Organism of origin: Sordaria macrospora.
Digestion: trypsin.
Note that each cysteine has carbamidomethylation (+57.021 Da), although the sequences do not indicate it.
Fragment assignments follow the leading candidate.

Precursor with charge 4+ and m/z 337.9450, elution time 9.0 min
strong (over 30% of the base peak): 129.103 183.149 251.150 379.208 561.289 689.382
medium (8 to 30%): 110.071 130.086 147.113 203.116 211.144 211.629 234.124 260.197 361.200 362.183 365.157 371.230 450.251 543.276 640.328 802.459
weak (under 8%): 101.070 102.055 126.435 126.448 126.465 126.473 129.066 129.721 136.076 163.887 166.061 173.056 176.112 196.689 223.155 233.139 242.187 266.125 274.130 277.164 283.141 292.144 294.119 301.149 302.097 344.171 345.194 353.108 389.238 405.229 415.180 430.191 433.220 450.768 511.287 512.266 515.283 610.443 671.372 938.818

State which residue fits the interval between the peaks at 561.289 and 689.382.
They sit 128.093 apart, and that matches lysine (K) (residue mass 128.095).

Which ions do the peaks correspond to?
147.113: y1+ +K
260.197: y2+ +I
389.238: y3+ +E
561.289: y5+ +GD
689.382: y6+ +K
345.194: y6++
802.459: y7+ +I
251.150: b2+ +LH
379.208: b3+ +Q
450.251: b4+ +A
129.103: y1-H2O+
130.086: y1-NH3+
242.187: y2-H2O+
371.230: y3-H2O+
543.276: y5-H2O+
671.372: y6-H2O+
233.139: b2-H2O+
361.200: b3-H2O+
362.183: b3-NH3+
433.220: b4-NH3+
223.155: a2+
173.056: GD internal
183.149: PI-CO internal
211.144: PI internal
266.125: HQ internal
301.149: KGD internal
302.097: GDE internal
415.180: GDEI internal
430.191: KGDE internal
511.287: PIKGD internal
640.328: PIKGDE internal
101.070: Imm-Q
102.055: Imm-E
110.071: Imm-H

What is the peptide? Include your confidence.
LHQAPIKGDEIK
Confidence: near certain

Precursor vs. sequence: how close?
Theoretical m/z = 337.9450, thus error = -0.1 ppm.

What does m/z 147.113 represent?
The m/z 147.113 peak is y1+, meaning the last residue (K), charge 1+.

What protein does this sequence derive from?
Methyltransferase (SMACR_01942, A0A8S8ZGM6), residues 153 to 164.